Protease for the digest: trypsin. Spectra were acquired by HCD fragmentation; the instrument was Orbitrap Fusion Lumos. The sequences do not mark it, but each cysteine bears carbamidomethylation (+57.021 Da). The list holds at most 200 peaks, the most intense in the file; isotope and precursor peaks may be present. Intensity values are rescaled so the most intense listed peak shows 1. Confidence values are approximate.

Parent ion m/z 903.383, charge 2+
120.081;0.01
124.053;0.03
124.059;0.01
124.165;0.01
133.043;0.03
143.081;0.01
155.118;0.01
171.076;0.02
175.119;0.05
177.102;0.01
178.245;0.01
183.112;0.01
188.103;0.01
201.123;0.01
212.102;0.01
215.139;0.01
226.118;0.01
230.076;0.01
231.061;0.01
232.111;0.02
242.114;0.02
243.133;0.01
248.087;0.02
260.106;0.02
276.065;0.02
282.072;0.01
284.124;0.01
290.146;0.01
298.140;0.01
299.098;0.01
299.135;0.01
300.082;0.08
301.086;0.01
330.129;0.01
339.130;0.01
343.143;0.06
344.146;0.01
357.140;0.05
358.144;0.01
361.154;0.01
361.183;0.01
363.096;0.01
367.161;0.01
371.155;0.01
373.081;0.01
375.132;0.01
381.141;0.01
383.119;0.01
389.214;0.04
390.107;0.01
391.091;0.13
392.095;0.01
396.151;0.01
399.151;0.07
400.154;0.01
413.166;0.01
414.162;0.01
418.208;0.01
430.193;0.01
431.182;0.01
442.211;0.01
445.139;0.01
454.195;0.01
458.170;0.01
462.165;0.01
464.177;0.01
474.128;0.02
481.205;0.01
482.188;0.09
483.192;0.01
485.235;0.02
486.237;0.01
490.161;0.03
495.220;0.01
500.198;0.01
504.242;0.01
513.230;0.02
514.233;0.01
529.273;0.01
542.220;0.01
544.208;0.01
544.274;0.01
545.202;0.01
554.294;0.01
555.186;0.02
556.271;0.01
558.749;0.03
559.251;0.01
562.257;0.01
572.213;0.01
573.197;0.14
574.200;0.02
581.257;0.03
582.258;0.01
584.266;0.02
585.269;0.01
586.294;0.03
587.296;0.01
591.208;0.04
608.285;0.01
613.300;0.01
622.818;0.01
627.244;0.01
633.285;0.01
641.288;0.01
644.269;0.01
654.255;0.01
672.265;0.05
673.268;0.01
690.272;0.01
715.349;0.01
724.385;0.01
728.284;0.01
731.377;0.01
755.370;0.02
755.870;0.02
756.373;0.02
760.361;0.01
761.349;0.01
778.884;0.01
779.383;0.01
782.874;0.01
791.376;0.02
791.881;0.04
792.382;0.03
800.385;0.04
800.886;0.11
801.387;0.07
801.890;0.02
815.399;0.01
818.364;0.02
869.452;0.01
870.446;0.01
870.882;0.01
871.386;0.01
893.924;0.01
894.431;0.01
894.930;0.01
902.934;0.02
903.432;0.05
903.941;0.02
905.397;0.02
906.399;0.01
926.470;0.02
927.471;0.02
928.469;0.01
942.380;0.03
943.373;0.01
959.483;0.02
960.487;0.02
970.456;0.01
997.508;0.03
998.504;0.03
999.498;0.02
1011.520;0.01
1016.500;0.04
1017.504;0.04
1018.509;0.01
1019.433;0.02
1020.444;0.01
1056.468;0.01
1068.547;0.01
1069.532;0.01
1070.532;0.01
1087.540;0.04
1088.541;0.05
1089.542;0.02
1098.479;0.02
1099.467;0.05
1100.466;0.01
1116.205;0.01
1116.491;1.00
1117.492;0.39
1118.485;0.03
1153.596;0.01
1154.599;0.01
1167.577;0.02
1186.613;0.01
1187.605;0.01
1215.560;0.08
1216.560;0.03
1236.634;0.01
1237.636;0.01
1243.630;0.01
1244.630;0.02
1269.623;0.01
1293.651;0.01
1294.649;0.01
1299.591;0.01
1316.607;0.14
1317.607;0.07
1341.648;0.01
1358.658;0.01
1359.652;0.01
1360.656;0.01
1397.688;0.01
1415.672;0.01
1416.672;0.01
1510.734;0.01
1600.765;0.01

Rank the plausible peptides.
{"DN[Deamidated]CVTVPNSGQEDVDR": "98%"}

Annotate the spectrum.
immonium C(cam) at 133.043, y1 at 175.119, int VT-H2O at 183.112, int VT at 201.123, int PN at 212.102, b2 at 231.061, int CV-CO at 232.111, int CV at 260.106, int N[Deamidated]C at 276.065, y2 at 290.146, int PNS at 299.135, int DVD at 330.129, int CVT-H2O at 343.143, int EDV at 344.146, int CVT at 361.154, a3 at 363.096, b3-H2O at 373.081, int N[Deamidated]CV at 375.132, y3 at 389.214, b3 at 391.091, b3 iso1 at 392.095, a4 at 462.165, b4 at 490.161, y4 at 504.242, y10++ at 558.749, y10++ iso1 at 559.251, b5-H2O at 573.197, b5-H2O iso1 at 574.200, b5 at 591.208, y11++ at 608.285, y5 at 633.285, b6-H2O at 672.265, b6-H2O iso1 at 673.268, b6 at 690.272, y6 at 761.349, y7 at 818.364, y8 at 905.397, y8 iso1 at 906.399, y9 at 1019.433, y9 iso1 at 1020.444, y10-H2O at 1098.479, y10-NH3 at 1099.467, y10-NH3 iso1 at 1100.466, y10 at 1116.491, y10 iso1 at 1117.492, y10 iso2 at 1118.485, y11 at 1215.560, y11 iso1 at 1216.560, y12-NH3 at 1299.591, y12 at 1316.607, y12 iso1 at 1317.607, y13 at 1415.672, y13 iso1 at 1416.672

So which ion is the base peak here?
The peak at m/z 1116.491 is assigned to y10, which represents the last 10 residues (PNSGQEDVDR), charge 1+.

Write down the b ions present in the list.
b2, b3, b4, b5 and b6.

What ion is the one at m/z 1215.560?
m/z 1215.560 represents y11, namely the last 11 residues (VPNSGQEDVDR), charge 1+.

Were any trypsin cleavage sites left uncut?
No site was missed.